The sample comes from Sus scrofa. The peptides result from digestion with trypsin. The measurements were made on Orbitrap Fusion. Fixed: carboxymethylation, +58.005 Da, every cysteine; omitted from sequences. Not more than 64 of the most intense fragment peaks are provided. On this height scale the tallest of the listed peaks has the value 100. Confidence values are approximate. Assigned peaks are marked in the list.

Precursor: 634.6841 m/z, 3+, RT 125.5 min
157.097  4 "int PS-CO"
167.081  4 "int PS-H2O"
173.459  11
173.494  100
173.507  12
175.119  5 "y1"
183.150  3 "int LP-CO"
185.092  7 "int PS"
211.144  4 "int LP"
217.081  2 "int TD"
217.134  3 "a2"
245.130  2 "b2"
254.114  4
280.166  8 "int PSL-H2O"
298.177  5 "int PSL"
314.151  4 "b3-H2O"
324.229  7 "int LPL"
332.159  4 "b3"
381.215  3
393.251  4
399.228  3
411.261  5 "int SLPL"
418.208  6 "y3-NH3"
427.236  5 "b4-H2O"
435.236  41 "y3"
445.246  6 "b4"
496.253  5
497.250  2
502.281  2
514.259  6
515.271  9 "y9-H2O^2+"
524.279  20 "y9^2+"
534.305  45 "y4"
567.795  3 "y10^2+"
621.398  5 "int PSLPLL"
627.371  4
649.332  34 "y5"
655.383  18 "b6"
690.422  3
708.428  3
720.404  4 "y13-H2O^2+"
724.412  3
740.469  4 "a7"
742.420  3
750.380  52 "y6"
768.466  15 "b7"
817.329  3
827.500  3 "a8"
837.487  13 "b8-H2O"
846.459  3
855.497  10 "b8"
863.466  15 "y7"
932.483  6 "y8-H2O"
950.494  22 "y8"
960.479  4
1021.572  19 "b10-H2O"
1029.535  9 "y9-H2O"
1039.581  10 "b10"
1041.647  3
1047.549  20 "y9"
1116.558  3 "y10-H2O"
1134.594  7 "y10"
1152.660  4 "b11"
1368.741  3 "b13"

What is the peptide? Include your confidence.
FPSLPLLSPSLTDVPYR
Reliability: 99%
Competing matches: -